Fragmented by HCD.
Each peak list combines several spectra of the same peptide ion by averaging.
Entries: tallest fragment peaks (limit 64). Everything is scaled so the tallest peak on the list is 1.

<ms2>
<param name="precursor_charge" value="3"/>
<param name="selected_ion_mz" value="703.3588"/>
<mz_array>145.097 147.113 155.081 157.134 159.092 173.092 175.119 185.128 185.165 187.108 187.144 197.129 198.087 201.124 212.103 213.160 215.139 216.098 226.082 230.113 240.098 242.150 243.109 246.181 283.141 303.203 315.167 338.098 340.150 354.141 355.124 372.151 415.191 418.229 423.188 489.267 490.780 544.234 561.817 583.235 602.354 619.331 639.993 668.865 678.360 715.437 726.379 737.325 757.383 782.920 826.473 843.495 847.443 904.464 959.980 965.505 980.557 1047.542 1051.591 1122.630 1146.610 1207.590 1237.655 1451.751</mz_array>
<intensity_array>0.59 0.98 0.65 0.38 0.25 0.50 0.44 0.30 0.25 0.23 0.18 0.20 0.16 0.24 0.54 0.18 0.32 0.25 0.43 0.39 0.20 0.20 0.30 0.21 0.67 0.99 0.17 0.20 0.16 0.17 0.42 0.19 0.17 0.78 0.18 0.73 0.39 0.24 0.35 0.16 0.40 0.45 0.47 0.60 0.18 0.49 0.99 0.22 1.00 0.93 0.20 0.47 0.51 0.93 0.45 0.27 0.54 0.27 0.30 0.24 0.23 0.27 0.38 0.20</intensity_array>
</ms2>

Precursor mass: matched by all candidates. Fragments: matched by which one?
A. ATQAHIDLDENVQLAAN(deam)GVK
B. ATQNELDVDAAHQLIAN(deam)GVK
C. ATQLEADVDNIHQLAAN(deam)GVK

The peptide is ATQNELDVDAAHQLIAN(deam)GVK (B). Matched b and y ion counts: 8 for A, 24 for B and 8 for C.

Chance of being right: 99%
Interpreted peaks: 145.097 is a2; 147.113 is y1; 155.081 is b2-H2O; 157.134 is internal IA-CO; 173.092 is b2; 185.128 is internal IA; 212.103 is internal TQ-H2O; 230.113 is internal TQ; 242.150 is internal QL; 243.109 is internal QN; 246.181 is y2; 283.141 is b3-H2O; 303.203 is y3; 354.141 is internal QNE-H2O; 372.151 is internal QNE; 415.191 is b4; 418.229 is y4; 489.267 is y5; 490.780 is y9 2+; 544.234 is b5; 561.817 is y11 2+; 602.354 is y6; 619.331 is y12 2+; 668.865 is y13 2+; 715.437 is y7; 726.379 is y14 2+; 782.920 is y15 2+; 826.473 is y8-NH3; 843.495 is y8; 847.443 is y16 2+; 904.464 is y17 2+; 959.980 is y18-NH3 2+; 980.557 is y9; 1051.591 is y10; 1122.630 is y11; 1237.655 is y12; 1451.751 is y14